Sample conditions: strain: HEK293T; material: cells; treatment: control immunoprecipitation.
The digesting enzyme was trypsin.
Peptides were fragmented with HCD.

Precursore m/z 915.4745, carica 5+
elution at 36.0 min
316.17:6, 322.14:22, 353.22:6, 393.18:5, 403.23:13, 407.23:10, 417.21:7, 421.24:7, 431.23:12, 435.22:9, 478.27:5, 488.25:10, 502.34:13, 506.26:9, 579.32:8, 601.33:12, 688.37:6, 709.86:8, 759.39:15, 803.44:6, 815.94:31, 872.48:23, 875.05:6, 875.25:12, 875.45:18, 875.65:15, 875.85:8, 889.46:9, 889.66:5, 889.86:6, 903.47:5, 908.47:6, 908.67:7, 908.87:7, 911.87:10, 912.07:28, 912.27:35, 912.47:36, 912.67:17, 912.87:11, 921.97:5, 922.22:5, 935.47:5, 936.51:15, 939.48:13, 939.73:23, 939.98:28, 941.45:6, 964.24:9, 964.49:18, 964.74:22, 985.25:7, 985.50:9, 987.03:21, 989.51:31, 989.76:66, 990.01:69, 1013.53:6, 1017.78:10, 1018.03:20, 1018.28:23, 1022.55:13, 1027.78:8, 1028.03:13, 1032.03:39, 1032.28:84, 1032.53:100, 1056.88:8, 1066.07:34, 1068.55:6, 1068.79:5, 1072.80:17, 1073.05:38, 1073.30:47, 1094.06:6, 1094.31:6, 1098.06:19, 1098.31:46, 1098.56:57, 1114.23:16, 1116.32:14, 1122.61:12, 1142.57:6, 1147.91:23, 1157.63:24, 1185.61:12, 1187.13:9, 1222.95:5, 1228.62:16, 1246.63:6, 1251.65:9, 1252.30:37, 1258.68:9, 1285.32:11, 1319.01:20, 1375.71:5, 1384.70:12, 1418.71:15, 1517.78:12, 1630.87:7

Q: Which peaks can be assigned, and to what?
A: 502.34 (y4); 803.44 (y6); 1157.63 (y9); 579.32 (y9 2+); 1258.68 (y10); 1418.71 (y11); 709.86 (y11 2+); 1517.78 (y12); 759.39 (y12 2+); 1630.87 (y13); 815.94 (y13 2+); 872.48 (y14 2+); 936.51 (y15 2+); 987.03 (y16 2+); 1022.55 (y17 2+); 1066.07 (y18 2+); 1122.61 (y19 2+); 1187.13 (y20 2+); 1251.65 (y21 2+); 1056.88 (y26 3+); 1114.23 (y28 3+); 1147.91 (y29 3+); 1185.61 (y30 3+); 1228.62 (y31 3+); 1252.30 (y32 3+); 1285.32 (y33 3+); 1319.01 (y34 3+); 1375.71 (y36 3+); 506.26 (b5); 431.23 (b4-H2O); 488.25 (b5-H2O); 601.33 (b6-H2O); 478.27 (a5); 911.87 (parent-H2O 5+); 912.07 (parent-NH3 5+); 322.14 (TYG internal); 393.18 (ATYG internal); 435.22 (TYGI internal); 912.27 (parent-NH3 5+ isotope); 912.47 (parent-NH3 5+ 2nd isotope); 912.67 (parent-NH3 5+ 3rd isotope)

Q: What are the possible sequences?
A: LATYGITVAELTGDHQLC[Carbamidomethyl]KEEISATQIIVC[Carbamidomethyl]TPEKWDIITR
Est. probability: 0.99

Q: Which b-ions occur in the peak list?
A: b5.

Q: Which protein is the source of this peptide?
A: U5 small nuclear ribonucleoprotein 200 kDa helicase (SNRNP200, O75643), residues 559 to 598.

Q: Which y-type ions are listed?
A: y4, y6, y9, y10, y11, y12, y13, y14, y15, y16, y17, y18, y19, y20, y21, y26, y28, y29, y30, y31, y32, y33, y34 and y36.